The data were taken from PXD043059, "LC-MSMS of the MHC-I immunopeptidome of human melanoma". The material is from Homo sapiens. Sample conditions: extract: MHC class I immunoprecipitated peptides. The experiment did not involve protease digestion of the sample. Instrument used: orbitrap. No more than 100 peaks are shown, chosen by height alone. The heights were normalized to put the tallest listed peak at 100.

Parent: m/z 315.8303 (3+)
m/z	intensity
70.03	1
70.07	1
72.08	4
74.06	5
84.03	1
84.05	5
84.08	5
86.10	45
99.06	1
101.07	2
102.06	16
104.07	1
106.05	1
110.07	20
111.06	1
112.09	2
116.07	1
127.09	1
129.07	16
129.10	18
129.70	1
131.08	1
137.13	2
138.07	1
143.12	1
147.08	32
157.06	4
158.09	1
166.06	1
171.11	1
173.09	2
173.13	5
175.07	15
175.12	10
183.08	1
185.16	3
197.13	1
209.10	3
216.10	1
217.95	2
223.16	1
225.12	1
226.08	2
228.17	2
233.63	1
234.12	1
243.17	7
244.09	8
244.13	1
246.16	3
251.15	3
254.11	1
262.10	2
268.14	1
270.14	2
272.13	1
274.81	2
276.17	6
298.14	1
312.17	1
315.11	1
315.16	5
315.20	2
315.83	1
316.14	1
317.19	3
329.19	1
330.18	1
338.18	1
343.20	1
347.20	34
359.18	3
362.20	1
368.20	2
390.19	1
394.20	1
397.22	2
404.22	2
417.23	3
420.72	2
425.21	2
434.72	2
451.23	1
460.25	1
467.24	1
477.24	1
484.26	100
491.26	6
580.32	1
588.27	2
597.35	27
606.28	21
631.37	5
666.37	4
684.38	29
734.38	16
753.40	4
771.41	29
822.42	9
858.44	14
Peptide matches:
1. SSSSLHATR (confident, 99%)
Modified residues: none | Monoisotopic mass: 944.4676 Da | Backbone bonds with an ion: 8 of 8 | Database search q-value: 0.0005 | Protein: RNA-binding protein FXR2 (FXR2, P51116) | Observed mass: 944.469 Da | Stretches of unproven order: none
Annotated peaks: 74.06 -> imm(T); 86.10 -> imm(L/I); 110.07 -> imm(H); 112.09 -> imm(R-NH3); 147.08 -> a2+; 157.06 -> b2-H2O+; 158.09 -> y1-NH3+; 173.09 -> internal AT; 175.07 -> b2+; 175.12 -> y1+; 209.10 -> internal HA; 223.16 -> internal LH-CO; 233.63 -> y4-H2O++; 234.12 -> y4-NH3++; 244.09 -> b3-H2O+; 251.15 -> internal LH; 262.10 -> b3+; 276.17 -> y2+; 315.83 -> precursor+++; 330.18 -> y3-NH3+; 338.18 -> internal SLH; 347.20 -> y3+; 420.72 -> y8-H2O++; 425.21 -> internal SSLH; 467.24 -> y4-NH3+; 484.26 -> y4+; 580.32 -> y5-NH3+; 597.35 -> y5+; 666.37 -> y6-H2O+; 684.38 -> y6+; 753.40 -> y7-H2O+; 771.41 -> y7+; 858.44 -> y8+
Another precursor seems to contribute: IVKDSSAAR [z=3] - 246.16 -> y2+; 317.19 -> y3+; 404.22 -> y4+; 491.26 -> y5+; 606.28 -> y6+; 734.38 -> y7+